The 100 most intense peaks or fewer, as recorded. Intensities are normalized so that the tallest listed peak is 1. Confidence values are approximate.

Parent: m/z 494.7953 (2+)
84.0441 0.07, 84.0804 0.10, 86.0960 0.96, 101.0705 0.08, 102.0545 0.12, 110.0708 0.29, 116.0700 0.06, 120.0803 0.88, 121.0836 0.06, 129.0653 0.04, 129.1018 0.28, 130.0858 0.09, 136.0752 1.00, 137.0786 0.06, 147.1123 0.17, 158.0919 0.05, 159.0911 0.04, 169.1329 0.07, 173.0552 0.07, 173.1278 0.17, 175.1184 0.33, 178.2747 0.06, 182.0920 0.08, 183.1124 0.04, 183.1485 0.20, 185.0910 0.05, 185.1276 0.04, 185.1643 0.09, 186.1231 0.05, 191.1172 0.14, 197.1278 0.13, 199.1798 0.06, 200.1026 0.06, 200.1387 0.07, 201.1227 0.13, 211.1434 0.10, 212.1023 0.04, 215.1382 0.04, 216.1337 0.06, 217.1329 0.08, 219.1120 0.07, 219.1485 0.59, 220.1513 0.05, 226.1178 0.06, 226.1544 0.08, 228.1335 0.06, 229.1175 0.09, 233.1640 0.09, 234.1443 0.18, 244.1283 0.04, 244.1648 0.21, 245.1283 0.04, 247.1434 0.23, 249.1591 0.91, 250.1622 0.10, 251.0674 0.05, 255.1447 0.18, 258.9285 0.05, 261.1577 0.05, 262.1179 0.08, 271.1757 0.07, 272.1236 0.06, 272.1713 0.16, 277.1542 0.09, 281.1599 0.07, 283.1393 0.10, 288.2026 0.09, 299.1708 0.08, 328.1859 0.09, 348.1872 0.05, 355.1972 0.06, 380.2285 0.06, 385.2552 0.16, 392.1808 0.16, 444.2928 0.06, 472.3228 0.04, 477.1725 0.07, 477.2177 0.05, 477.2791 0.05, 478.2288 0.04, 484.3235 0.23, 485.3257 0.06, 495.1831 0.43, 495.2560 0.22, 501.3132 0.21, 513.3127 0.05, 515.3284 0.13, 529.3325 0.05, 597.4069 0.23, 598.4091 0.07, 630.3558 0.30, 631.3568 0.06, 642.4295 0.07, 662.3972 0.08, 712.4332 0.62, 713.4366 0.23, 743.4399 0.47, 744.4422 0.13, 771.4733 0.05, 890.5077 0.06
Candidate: YIDLVIPR
How sure: 0.99
Other possibilities: none in contention
PTMs: none
Elemental formula: C47H77N11O12
Calculated monoisotopic mass: 987.5753 Da
Precursor mass error: +0.7 ppm
Intensity explained: 38%
Residues whose order the peaks leave open: Y1-I2
Annotation: 175.1184 = y1; 272.1713 = y2; 385.2552 = y3; 484.3235 = y4; 597.4069 = y5; 712.4332 = y6; 277.1542 = b2; 392.1808 = b3; 158.0919 = y1-NH3; 255.1447 = y2-NH3; 249.1591 = a2; 328.1859 = int. DLV; 86.0960 = imm. L/I; 136.0752 = imm. Y; 137.0786 = imm. Y isotope; 250.1622 = a2 isotope; 485.3257 = y4 isotope; 598.4091 = y5 isotope; 713.4366 = y6 isotope

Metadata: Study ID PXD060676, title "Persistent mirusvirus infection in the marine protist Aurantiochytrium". Conditions of this sample: organism: Aurantiochytrium limacinum; strain: ATCC MYA-1381. Cleaved with trypsin. MS/MS on Orbitrap Fusion Lumos, fragmentation by HCD.